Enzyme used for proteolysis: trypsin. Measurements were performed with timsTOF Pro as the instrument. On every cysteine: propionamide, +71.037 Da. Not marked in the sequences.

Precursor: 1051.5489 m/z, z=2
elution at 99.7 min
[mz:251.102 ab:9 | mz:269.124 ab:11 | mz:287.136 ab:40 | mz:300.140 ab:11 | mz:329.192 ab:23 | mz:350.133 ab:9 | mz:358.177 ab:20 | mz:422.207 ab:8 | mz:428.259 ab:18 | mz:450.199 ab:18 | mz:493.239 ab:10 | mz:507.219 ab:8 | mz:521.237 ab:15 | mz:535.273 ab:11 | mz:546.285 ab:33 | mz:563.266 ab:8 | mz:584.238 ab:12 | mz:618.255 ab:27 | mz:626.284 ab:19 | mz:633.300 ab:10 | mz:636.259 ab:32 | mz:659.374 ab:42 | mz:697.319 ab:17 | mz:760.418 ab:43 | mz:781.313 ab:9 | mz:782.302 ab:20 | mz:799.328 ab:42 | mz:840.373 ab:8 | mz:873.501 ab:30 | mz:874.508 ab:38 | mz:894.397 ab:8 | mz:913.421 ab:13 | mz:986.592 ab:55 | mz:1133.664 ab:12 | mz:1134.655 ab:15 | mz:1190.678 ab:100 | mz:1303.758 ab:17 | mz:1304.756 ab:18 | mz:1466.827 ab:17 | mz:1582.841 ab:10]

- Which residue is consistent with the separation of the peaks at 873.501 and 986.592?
  A gap of 113.091 fits leucine or isoleucine (L/I), residue mass 113.084.

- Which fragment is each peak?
  546.285 y5, 659.374 y6 +L, 760.418 y7 +T, 873.501 y8 +L, 986.592 y9 +I, 1133.664 y10 +F, 1190.678 y11 +G, 1303.758 y12 +I, 1466.827 y13 +Y, 287.136 b3 +SQA, 450.199 b4 +Y, 521.237 b5 +A, 636.259 b6 +D, 799.328 b7 +Y, 269.124 b3-H2O, 618.255 b6-H2O, 781.313 b7-H2O, 782.302 b7-NH3, 894.397 b8-H2O, 422.207 a4, 493.239 a5, 350.133 YAD internal, 1304.756 y12+i

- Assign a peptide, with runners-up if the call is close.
  SQAYADYIGFILTLNEGVK [secure, 99%]

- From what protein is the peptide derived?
  Serine/threonine-protein phosphatase 2A activator (PTPA, Q15257), residues 42 to 60.

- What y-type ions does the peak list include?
  y5, y6, y7, y8, y9, y10, y11, y12 and y13.